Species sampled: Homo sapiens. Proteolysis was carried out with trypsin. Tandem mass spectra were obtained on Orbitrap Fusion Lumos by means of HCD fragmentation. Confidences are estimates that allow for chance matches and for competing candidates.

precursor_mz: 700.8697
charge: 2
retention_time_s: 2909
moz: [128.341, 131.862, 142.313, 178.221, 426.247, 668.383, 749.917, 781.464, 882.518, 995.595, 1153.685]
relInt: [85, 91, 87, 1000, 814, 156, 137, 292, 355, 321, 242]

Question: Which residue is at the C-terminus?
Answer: Arginine, R.

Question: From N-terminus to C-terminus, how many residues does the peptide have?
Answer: Its length is 12 residues.

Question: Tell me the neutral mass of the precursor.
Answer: Taking the proton mass 1.00728 off the m/z and then multiplying by 2 gives 1399.725 Da.

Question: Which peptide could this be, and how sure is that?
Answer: SC(cam)GTLTLK(gg)PPGR
Confidence: almost certain

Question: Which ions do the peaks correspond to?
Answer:
426.25  y4
668.38  y5
781.46  y6
882.52  y7
995.60  y8
1153.69  y10

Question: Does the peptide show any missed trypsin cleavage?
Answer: No, none.